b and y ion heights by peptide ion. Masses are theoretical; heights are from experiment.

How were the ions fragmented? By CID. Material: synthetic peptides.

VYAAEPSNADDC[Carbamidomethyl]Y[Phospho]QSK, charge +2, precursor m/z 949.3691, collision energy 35
BEGIN PEAKS
'334.176': 3 (b3)
'405.213': 2 (b4)
'534.256': 13 (b5)
'605.233': 2 (y4)
'682.745': 21 (y11^2+)
'747.266': 5 (y12^2+)
'765.264': 5 (y5)
'782.785': 8 (y13^2+)
'818.303': 12 (y14^2+)
'832.384': 1 (b8)
'880.291': 6 (y6)
'899.835': 3 (y15^2+)
'903.421': 4 (b9)
'995.318': 8 (y7)
'1018.448': 2 (b10)
'1066.355': 5 (y8)
'1133.475': 2 (b11)
'1180.398': 4 (y9)
'1267.430': 3 (y10)
'1293.505': 1 (b12)
'1364.482': 100 (y11)
'1493.525': 4 (y12)
'1536.535': 1 (b13)
'1564.562': 2 (y13)
'1664.594': 1 (b14)
END PEAKS

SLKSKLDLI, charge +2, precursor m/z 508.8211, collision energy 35
BEGIN PEAKS
'201.123': 25 (b2)
'245.186': 14 (y2)
'329.218': 10 (b3)
'344.716': 1 (y6^2+)
'360.213': 2 (y3)
'386.732': 18 (b7^2+)
'408.763': 100 (y7^2+)
'416.250': 7 (b4)
'443.274': 60 (b8^2+)
'465.305': 11 (y8^2+)
'473.297': 4 (y4)
'544.345': 7 (b5)
'601.392': 9 (y5)
'657.429': 14 (b6)
'688.424': 71 (y6)
'772.456': 29 (b7)
'816.519': 57 (y7)
'885.540': 16 (b8)
END PEAKS

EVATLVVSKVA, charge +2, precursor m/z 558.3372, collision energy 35
BEGIN PEAKS
'189.123': 3 (y2)
'229.118': 2 (b2)
'404.250': 3 (y4)
'408.763': 23 (y8^2+)
'444.282': 2 (y9^2+)
'464.279': 34 (b9^2+)
'493.816': 5 (y10^2+)
'503.319': 4 (y5)
'514.287': 100 (b5)
'602.387': 2 (y6)
'613.356': 6 (b6)
'712.424': 4 (b7)
'715.471': 2 (y7)
'799.456': 3 (b8)
'816.519': 1 (y8)
'887.556': 2 (y9)
'927.551': 26 (b9)
'1026.619': 2 (b10)
END PEAKS

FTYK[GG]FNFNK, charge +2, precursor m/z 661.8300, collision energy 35
BEGIN PEAKS
'249.123': 5 (b2)
'261.156': 7 (y2)
'261.637': 3 (y4^2+)
'408.224': 12 (y3)
'412.187': 1 (b3)
'456.240': 2 (y6^2+)
'522.267': 22 (y4)
'537.772': 100 (y7^2+)
'588.777': 14 (b8^2+)
'654.325': 19 (b4)
'669.336': 33 (y5)
'801.393': 15 (b5)
'911.473': 26 (y6)
'915.436': 8 (b6)
'1062.504': 9 (b7)
'1074.537': 25 (y7)
'1175.584': 1 (y8)
'1176.547': 8 (b8)
END PEAKS

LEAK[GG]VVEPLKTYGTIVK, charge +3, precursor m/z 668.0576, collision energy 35
BEGIN PEAKS
'243.134': 17 (b2)
'246.181': 2 (y2)
'314.171': 9 (b3)
'442.248': 1 (b7^2+)
'455.274': 5 (y8^2+)
'460.313': 2 (y4)
'511.816': 5 (y9^2+)
'517.334': 7 (y5)
'547.316': 1 (b9^2+)
'556.309': 15 (b4)
'560.342': 70 (y10^2+)
'611.364': 5 (b10^2+)
'624.864': 39 (y11^2+)
'655.377': 9 (b5)
'674.398': 5 (y12^2+)
'680.398': 7 (y6)
'723.932': 53 (y13^2+)
'743.419': 3 (b12^2+)
'754.446': 10 (b6)
'771.930': 2 (b13^2+)
'781.445': 23 (y7)
'822.454': 3 (b14^2+)
'845.001': 24 (y14^2+)
'878.996': 8 (b15^2+)
'880.519': 100 (y15^2+)
'883.488': 14 (b7)
'909.540': 8 (y8)
'928.530': 6 (b16^2+)
'945.041': 25 (y16^2+)
'980.541': 1 (b8)
'1022.624': 2 (y9)
'1093.625': 3 (b9)
'1119.677': 7 (y10)
'1248.720': 2 (y11)
'1347.788': 1 (y12)
END PEAKS

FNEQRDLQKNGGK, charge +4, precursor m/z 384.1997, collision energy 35
BEGIN PEAKS
'131.081': 2 (y3^2+)
'147.113': 6 (y1)
'204.134': 9 (y2)
'248.817': 2 (y7^3+)
'252.150': 10 (y5^2+)
'261.156': 54 (y3)
'262.119': 53 (b2)
'316.180': 10 (y6^2+)
'338.164': 11 (b5^2+)
'339.193': 14 (y9^3+)
'372.722': 100 (y7^2+)
'375.199': 66 (y4)
'387.200': 3 (b9^3+)
'391.161': 10 (b3)
'395.678': 21 (b6^2+)
'424.893': 78 (y11^3+)
'430.235': 17 (y8^2+)
'444.221': 31 (b11^3+)
'452.220': 37 (b7^2+)
'462.908': 70 (y12^3+)
'503.294': 49 (y5)
'508.286': 12 (y9^2+)
'516.249': 21 (b8^2+)
'519.220': 27 (b4)
'572.315': 12 (y10^2+)
'580.296': 49 (b9^2+)
'631.352': 3 (y6)
'637.318': 22 (b10^2+)
'665.829': 2 (b11^2+)
'675.321': 2 (b5)
'790.348': 1 (b6)
'903.432': 2 (b7)
END PEAKS

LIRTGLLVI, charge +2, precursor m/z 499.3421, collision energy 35
BEGIN PEAKS
'227.175': 2 (b2)
'231.170': 8 (y2)
'344.254': 2 (y3)
'383.277': 7 (b3)
'384.261': 9 (b7^2+)
'386.258': 5 (y7^2+)
'433.795': 100 (b8^2+)
'442.800': 14 (y8^2+)
'484.324': 5 (b4)
'514.360': 1 (y5)
'615.408': 3 (y6)
'654.430': 7 (b6)
'767.514': 26 (b7)
'771.509': 4 (y7)
'866.582': 18 (b8)
'884.593': 1 (y8)
END PEAKS

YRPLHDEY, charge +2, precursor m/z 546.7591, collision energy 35
BEGIN PEAKS
'182.081': 7 (y1)
'311.124': 10 (y2)
'320.172': 17 (b2)
'334.187': 5 (b5^2+)
'391.701': 13 (b6^2+)
'417.224': 5 (b3)
'426.151': 6 (y3)
'456.222': 100 (b7^2+)
'465.227': 25 (y7^2+)
'530.309': 20 (b4)
'563.210': 5 (y4)
'667.367': 16 (b5)
'773.346': 18 (y6)
'782.394': 11 (b6)
'911.437': 5 (b7)
'929.448': 1 (y7)
END PEAKS

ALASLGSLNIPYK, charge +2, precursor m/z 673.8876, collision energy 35
BEGIN PEAKS
'256.166': 3 (b3)
'310.176': 4 (y2)
'343.198': 6 (b4)
'407.229': 100 (y3)
'446.250': 2 (y8^2+)
'456.282': 14 (b5)
'502.792': 4 (y9^2+)
'513.303': 6 (b6)
'520.313': 16 (y4)
'546.308': 6 (y10^2+)
'581.827': 21 (y11^2+)
'600.335': 6 (b7)
'634.356': 21 (y5)
'638.369': 5 (y12^2+)
'713.419': 7 (b8)
'747.440': 13 (y6)
'827.462': 13 (b9)
'834.472': 24 (y7)
'891.493': 96 (y8)
'940.546': 79 (b10)
'1004.578': 13 (y9)
'1037.599': 2 (b11)
'1091.609': 10 (y10)
'1162.647': 7 (y11)
'1200.662': 4 (b12)
END PEAKS

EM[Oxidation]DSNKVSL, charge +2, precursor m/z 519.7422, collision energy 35
BEGIN PEAKS
'219.134': 100 (y2)
'277.085': 7 (b2)
'318.202': 10 (y3)
'361.145': 3 (b6^2+)
'381.703': 3 (y7^2+)
'392.112': 6 (b3)
'446.297': 15 (y4)
'454.195': 72 (b8^2+)
'455.221': 6 (y8^2+)
'479.144': 8 (b4)
'560.340': 10 (y5)
'647.372': 4 (y6)
'721.282': 6 (b6)
'762.399': 21 (y7)
'820.351': 47 (b7)
'907.383': 8 (b8)
'909.435': 4 (y8)
END PEAKS